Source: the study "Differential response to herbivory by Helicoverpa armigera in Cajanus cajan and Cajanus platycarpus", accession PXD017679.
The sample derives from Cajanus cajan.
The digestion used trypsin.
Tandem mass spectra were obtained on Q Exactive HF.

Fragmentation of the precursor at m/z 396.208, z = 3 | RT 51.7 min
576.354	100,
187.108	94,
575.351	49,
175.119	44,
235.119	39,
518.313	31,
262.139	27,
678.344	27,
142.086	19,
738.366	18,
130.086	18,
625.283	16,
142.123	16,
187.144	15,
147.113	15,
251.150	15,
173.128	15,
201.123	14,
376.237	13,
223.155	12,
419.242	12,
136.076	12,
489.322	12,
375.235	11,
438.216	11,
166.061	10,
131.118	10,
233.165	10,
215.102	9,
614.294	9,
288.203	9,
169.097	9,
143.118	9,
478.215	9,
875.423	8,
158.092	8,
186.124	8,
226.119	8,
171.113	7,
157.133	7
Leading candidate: ITPHLFTDDK, 0.99
Modifications: none | Formula: C54H83N13O17 | Calculated monoisotopic mass: 1185.6030 Da | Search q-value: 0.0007 | Observed mass: 1185.602 Da | Order not fixed by the main ion series: I1-P3, T7-D8
Peaks accounted for: y1-NH3 = 130.086; y1 = 147.113; a2 = 187.144; y2 = 262.139; y7^2 = 438.216; y4 = 478.215; y5 = 625.283; y6 = 738.366; y7 = 875.423